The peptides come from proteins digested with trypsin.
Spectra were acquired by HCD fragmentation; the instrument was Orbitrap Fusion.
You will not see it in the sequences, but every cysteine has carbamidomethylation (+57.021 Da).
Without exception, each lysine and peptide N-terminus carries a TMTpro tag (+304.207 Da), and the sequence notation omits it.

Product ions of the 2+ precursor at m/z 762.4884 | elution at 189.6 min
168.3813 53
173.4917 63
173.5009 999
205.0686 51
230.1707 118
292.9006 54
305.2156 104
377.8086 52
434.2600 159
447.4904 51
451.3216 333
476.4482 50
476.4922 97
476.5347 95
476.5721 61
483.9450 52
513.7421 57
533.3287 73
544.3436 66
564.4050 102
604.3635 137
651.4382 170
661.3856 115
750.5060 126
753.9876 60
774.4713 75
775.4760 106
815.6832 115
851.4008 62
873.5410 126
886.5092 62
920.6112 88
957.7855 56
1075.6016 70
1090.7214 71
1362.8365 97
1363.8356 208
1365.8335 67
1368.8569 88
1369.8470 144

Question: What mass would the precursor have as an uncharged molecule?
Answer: 1522.962 Da, where the mass equals 2 times (m/z − 1.00728).

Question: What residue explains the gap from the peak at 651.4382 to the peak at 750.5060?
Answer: Difference 99.0678, in line with valine (V) (residue mass 99.0684).

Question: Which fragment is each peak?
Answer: 305.2156 (cleaved tag); 434.2600 (b(1)); 451.3216 (y(1)); 533.3287 (b(2)); 564.4050 (y(2)); 604.3635 (b(3)); 651.4382 (y(3)); 661.3856 (b(4)); 750.5060 (y(4)); 774.4713 (b(5)); 873.5410 (b(6)); 920.6112 (y(6)); 1090.7214 (y(8))

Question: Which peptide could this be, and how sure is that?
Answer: {"EVAGLVSLK": "99%"}